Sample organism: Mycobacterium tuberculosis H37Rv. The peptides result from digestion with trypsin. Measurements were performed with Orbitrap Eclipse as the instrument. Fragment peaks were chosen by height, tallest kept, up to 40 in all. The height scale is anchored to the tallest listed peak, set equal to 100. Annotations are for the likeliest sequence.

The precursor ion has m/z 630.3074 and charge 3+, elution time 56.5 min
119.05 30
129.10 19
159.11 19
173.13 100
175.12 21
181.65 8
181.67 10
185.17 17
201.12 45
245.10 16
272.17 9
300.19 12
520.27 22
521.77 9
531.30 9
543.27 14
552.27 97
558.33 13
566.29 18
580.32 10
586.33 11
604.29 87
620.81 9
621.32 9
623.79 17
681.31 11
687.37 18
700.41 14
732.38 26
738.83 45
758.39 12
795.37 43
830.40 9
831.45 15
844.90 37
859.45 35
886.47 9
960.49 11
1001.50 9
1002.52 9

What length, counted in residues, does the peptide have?
18 amino acid residues.

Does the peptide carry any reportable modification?
None.

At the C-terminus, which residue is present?
Arginine, R.

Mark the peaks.
175.12: y1; 604.29: y6; 732.38: y7; 831.45: y8; 960.49: y9; 566.29: y11^2+; 623.79: y12^2+; 681.31: y13^2+; 738.83: y14^2+; 795.37: y15^2+; 844.90: y16^2+; 201.12: b2; 300.19: b3; 173.13: a2

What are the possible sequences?
TVVLDDDGNEVKPGSGMR
P(correct): 0.99